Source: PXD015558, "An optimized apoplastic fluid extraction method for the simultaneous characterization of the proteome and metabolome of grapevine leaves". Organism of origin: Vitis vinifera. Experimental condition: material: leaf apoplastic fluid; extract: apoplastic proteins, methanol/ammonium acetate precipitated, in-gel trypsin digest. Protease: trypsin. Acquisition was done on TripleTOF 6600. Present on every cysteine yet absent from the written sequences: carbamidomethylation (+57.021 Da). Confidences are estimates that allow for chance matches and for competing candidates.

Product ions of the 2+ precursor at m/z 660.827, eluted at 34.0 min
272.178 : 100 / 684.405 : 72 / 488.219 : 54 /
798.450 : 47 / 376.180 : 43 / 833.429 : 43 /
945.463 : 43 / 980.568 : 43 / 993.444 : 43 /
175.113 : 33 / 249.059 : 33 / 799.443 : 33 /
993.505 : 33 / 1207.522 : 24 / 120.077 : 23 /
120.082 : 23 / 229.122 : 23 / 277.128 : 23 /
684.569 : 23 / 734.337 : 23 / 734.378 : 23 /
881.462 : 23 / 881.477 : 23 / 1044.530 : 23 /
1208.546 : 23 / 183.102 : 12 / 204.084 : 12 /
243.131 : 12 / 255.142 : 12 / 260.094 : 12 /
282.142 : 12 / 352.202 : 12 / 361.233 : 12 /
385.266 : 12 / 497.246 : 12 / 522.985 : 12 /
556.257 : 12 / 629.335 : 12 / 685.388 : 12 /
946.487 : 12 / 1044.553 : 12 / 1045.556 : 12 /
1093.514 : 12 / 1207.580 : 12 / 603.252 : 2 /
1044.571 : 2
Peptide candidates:
1. FEVM(ox)NPTTIPR - strong
What each peak is: 272.178 y2 | 684.405 y6 | 798.450 y7 | 376.180 b3 | 945.463 y8 | 980.568 y9-CH4SO | 175.113 y1 | 799.443 y7 M+1 | 120.082 imm(F) | 277.128 b2 | 734.337 b6 | 881.477 y8-CH4SO | 255.142 y2-NH3 | 385.266 y3 | 1044.553 y9 | 1045.556 y9 M+1